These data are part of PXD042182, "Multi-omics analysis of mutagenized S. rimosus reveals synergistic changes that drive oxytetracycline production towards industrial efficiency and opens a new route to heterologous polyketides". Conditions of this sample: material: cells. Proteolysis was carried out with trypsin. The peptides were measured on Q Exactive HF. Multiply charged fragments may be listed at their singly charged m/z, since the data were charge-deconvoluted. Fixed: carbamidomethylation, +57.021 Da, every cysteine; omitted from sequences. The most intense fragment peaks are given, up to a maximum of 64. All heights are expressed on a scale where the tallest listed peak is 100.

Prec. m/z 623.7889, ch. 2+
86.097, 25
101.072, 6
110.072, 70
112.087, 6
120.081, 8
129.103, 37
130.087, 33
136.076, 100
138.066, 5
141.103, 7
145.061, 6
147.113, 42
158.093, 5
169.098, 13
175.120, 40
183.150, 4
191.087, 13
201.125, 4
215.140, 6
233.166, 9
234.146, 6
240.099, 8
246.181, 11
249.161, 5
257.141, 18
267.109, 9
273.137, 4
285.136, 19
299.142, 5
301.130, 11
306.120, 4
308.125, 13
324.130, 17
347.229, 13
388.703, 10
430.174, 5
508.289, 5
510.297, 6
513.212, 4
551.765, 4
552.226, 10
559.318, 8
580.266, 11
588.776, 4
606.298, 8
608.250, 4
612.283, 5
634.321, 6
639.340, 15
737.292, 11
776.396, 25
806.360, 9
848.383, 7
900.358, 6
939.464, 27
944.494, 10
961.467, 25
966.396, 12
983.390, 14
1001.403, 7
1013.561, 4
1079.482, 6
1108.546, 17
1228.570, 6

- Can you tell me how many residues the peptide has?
  It has 10 residues.

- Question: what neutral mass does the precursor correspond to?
  In daltons, 1245.563, from (m/z − 1.00728) × 2.

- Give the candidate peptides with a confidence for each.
  * SGYYHEYTVK (99%)

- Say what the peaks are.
  Y immonium 136.076 | H immonium 110.072 | y1 147.113 | y1-18 129.103 | y1-17 130.087 | y7 939.464 | y6 776.396 | y5 639.340 | b8-18 983.390 | b3 308.125 | y3 347.229 | internal-YH 301.130 | y2 246.181 | b6 737.292 | y6^2 388.703 | internal-HE 267.109 | b8 1001.403 | b7 900.358 | y4 510.297 | b2 145.061 | internal-YHE 430.174 | internal-YH-28 273.137 | internal-TV 201.125 | b5 608.250 | y8^2 551.765